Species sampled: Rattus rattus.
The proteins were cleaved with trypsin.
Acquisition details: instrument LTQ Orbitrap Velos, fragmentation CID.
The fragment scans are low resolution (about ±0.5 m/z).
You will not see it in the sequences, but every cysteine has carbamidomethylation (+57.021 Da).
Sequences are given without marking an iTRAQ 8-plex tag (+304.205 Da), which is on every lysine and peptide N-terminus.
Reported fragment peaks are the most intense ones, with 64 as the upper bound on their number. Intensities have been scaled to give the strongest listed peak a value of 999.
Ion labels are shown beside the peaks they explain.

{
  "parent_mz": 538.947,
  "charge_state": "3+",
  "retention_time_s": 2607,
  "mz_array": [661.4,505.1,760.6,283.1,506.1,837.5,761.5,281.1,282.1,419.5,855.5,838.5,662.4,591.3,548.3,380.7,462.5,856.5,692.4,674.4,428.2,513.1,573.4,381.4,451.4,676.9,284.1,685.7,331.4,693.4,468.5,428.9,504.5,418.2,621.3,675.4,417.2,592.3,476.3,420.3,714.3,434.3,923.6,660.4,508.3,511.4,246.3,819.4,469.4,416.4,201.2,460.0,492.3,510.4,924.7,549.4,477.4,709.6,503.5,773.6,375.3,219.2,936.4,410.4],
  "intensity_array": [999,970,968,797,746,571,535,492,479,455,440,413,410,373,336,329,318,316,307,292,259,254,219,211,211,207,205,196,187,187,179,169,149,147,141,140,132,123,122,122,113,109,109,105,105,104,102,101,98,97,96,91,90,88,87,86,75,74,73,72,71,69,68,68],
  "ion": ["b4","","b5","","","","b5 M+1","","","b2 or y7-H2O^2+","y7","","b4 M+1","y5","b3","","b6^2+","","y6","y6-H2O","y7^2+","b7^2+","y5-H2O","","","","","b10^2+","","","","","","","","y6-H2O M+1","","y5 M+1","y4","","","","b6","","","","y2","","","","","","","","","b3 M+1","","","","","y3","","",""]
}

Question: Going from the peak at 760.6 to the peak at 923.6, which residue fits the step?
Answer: Spacing 163.0 -> tyrosine (Y), residue mass 163.1.

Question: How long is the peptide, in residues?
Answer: Number of residues: 12.

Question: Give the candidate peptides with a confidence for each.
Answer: GGELVYTDTEAR - 99%

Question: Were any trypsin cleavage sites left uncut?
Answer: There are none.

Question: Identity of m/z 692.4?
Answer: Peak m/z 692.4 -> y6: the last 6 residues (TDTEAR), charge 1+.